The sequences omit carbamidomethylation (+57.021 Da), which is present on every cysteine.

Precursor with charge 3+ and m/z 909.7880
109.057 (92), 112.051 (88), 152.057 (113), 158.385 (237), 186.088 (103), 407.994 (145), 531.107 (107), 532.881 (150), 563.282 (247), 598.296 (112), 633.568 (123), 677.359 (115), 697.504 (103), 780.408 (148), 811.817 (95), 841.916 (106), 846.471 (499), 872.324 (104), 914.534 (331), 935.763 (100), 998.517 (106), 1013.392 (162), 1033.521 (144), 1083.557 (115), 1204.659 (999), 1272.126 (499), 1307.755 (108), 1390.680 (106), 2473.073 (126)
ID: ANSSTTTAAEPLKMSYVEGLLSSNQK
Est. probability: 60%
Interpreted peaks: 186.088: b2, 563.282: y5, 846.471: y8, 1083.557: y20++

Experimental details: The sample was sourced from Escherichia coli. Recorded for this sample: strain: chi1488 (minicell-producing); material: minicells (cell poles); extract: anti-GFP pull-down of MS2-GFP-bound RNA, on-bead tryptic digest. Proteins were cut into peptides with trypsin. These spectra were measured on Q Exactive Plus. The software merged each recognised isotope cluster into one peak at charge 1.